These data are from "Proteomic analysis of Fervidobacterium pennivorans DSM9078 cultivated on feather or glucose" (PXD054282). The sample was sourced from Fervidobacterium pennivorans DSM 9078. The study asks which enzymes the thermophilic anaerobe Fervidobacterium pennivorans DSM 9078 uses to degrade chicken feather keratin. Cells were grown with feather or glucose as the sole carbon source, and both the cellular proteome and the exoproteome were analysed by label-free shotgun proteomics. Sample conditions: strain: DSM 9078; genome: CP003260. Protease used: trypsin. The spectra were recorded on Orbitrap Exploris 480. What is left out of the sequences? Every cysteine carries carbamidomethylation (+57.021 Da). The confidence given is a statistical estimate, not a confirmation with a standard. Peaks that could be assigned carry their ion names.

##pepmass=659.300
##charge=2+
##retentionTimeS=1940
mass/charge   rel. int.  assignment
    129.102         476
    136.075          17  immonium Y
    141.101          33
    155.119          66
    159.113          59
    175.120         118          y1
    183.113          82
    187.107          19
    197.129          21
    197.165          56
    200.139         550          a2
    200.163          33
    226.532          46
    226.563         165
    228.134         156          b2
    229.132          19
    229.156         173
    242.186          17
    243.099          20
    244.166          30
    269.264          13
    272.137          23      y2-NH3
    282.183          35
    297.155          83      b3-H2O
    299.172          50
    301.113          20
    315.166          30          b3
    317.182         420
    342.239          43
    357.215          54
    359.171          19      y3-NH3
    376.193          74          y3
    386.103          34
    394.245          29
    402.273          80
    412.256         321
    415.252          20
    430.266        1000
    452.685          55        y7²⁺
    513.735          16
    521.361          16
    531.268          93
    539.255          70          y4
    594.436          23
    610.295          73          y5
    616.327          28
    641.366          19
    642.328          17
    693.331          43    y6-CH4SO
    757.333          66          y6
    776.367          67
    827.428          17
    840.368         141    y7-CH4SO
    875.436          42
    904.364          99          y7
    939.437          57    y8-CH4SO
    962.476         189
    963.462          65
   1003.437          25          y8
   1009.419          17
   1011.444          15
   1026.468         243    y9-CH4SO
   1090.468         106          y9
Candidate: NISVM(ox)M(ox)AYSNR [secure, 99%]
Formula: C53H88N16O19S2; Calculated monoisotopic mass: 1316.5853 Da; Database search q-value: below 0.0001; Protein: Glucose-6-phosphate isomerase (pgi, H9UDI4); Precursor neutral mass: 1316.585 Da; Order not shown by the fragments: N1-I2, S9-N10